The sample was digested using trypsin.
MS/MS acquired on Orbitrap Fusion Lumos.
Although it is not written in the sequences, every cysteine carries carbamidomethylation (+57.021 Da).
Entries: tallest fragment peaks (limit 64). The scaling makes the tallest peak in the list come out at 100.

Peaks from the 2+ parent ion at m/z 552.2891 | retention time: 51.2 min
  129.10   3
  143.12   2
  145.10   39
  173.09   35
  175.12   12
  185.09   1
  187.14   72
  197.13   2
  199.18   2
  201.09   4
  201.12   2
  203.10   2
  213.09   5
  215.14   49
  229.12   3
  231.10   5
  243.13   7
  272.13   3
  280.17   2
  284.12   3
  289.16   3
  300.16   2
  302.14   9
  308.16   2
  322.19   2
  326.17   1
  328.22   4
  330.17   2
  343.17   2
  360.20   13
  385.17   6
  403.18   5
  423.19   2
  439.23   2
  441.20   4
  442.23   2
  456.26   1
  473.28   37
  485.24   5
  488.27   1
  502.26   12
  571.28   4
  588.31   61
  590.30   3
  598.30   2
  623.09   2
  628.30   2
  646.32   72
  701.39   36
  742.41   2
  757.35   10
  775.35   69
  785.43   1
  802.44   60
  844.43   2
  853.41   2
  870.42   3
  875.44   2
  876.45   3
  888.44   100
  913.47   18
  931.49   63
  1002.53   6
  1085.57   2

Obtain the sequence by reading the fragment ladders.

In neutral form, the 2+ precursor at m/z 552.2891 has a mass of 1102.564 Da.

y-ion series, C-terminus onward, starting at 19.018 (water plus a proton):
y1 175.12: +156.10 = R
y2 289.16: +114.04 = N
y3 360.20: +71.04 = A
y4 473.28: +113.08 = L/I
y5 588.31: +115.03 = D
y6 701.39: +113.08 = L/I
y7 802.44: +101.05 = T
y8 931.49: +129.05 = E
y9 1002.53: +71.04 = A
From the end of the y ladder to the whole peptide (MH+): 101.04 = T

Starting from a proton (1.007), the b series reads from the N-terminus:
b2 173.09: +172.08 = a gap that fits A + T (order open)
b3 302.14: +129.05 = E
b4 403.18: +101.04 = T

So the match is TAETIDLANR, and its mass works out to 1102.562 Da. Caveat: nothing in these steps tells L from I.

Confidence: firm
Ions assigned: 175.12 (y1) | 289.16 (y2) | 360.20 (y3) | 473.28 (y4) | 588.31 (y5) | 701.39 (y6) | 802.44 (y7) | 931.49 (y8) | 1002.53 (y9) | 173.09 (b2) | 302.14 (b3) | 403.18 (b4) | 272.13 (y2-17) | 343.17 (y3-17) | 456.26 (y4-17) | 571.28 (y5-17) | 913.47 (y8-18) | 284.12 (b3-18) | 385.17 (b4-18) | 145.10 (a2) | 187.14 (internal-TI-28) | 197.13 (internal-TI-18) | 201.09 (internal-AE) | 201.12 (internal-ID-28) | 203.10 (internal-ET-28) | 213.09 (internal-ET-18) | 215.14 (internal-TI) | 229.12 (internal-ID) | 231.10 (internal-ET) | 300.16 (internal-DLA) | 330.17 (internal-TID)